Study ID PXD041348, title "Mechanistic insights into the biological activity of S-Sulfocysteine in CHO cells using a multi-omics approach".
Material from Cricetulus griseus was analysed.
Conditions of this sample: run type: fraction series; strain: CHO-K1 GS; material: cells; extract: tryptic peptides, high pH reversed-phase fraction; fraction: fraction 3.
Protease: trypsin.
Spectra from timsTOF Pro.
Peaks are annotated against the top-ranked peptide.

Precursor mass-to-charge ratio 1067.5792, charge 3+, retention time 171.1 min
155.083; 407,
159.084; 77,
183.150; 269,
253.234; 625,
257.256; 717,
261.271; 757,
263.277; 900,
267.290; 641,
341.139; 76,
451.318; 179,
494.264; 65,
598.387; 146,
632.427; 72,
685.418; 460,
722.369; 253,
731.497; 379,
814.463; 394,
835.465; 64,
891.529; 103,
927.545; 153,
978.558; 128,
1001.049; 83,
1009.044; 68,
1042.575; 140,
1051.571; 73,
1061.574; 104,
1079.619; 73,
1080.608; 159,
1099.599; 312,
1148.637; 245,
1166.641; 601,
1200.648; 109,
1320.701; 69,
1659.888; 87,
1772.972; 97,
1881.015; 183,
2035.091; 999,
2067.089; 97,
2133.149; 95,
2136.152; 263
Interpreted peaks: 451.318 y1+ +K[TMTpro]; 598.387 y2+ +F; 685.418 y3+ +S; 814.463 y4+ +E; 927.545 y5+ +L; 1042.575 y6+ +D; 1099.599 y7+ +G; 1200.648 y8+ +T; 1881.015 y14+; 2035.091 y16+ +PG; 1061.574 y17++ +S; 632.427 b3+ +[TMTpro]-LTL; 731.497 b4+ +V; 891.529 b5+ +C[Carbamidomethyl]; 978.558 b6+ +S; 1079.619 b7+ +T; 1166.641 b8+ +S; 1320.701 b10+ +PG; 1659.888 b13+ +PLE; 1772.972 b14+ +L; 1009.044 y16-H2O++; 1148.637 b8-H2O+; 155.083 int. PG
Peptide matches: {"[TMTpro]-LTLVC[Carbamidomethyl]STSPGPLELDLTGDLESFK[TMTpro]": "99%"}
Modifications: a TMTpro tag on the N-terminus, carbamidomethylation on C5 and a TMTpro tag on K24; Error: -0.8 ppm; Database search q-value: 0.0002; Protein: Rho GDP-dissociation inhibitor 1 (Arhgdia, G3GXB0); Location: 75-98; Species: Cricetulus griseus